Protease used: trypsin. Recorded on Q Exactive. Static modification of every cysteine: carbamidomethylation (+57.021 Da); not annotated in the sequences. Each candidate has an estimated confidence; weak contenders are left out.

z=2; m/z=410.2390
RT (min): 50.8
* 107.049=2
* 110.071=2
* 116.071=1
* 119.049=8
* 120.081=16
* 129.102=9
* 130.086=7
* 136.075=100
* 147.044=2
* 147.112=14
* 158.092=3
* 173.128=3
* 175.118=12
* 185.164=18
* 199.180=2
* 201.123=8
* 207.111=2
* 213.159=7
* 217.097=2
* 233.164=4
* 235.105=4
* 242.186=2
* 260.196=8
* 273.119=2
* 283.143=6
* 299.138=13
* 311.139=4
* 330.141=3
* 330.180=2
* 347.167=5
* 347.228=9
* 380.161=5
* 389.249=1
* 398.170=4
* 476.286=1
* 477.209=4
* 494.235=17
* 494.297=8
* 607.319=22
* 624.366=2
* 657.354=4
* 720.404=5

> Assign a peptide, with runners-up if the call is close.
- VLIFGDR (0.99)

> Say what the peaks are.
120.081 (imm F) | 158.092 (y(1)-NH3) | 175.118 (y(1)) | 185.164 (a(2)) | 213.159 (b(2)) | 273.119 (y(2)-NH3) | 330.141 (y(3)-NH3) | 347.167 (y(3)) | 477.209 (y(4)-NH3) | 494.235 (y(4)) | 607.319 (y(5)) | 720.404 (y(6))